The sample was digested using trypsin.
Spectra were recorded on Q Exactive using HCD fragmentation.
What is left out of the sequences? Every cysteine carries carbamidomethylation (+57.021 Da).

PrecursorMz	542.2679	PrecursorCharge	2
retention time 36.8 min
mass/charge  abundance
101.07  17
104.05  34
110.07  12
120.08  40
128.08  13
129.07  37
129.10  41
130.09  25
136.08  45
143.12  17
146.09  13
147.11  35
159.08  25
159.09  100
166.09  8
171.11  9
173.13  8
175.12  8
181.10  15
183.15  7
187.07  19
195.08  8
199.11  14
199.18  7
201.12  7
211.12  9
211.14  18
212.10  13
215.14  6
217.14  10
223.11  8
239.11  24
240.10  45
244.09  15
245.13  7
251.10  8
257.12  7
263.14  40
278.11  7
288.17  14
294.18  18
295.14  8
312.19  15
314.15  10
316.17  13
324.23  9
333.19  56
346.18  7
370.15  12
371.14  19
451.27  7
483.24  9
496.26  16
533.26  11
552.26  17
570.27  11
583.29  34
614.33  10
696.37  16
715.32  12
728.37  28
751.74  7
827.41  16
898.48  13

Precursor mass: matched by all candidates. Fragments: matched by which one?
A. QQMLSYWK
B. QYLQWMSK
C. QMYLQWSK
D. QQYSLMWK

Answer: A
A count of matched b and y ions gives 7 for A, 2 for B, 1 for C and 4 for D.

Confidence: secure, 99%
Labelled peaks: [(101.07, "a1"), (104.05, "imm(M)"), (129.10, "y1-H2O"), (130.09, "y1-NH3"), (136.08, "imm(Y)"), (147.11, "y1"), (159.09, "imm(W)"), (173.13, "LS-CO internal"), (201.12, "LS internal"), (217.14, "ML-CO internal"), (223.11, "SY-CO internal"), (239.11, "b2-H2O"), (240.10, "b2-NH3"), (245.13, "ML internal"), (251.10, "SY internal"), (257.12, "b2"), (316.17, "y2-NH3"), (333.19, "y2"), (370.15, "b3-H2O"), (371.14, "b3-NH3"), (483.24, "b4-H2O"), (496.26, "y3"), (533.26, "precursor-H2O++"), (570.27, "b5-H2O"), (583.29, "y4"), (696.37, "y5"), (827.41, "y6")]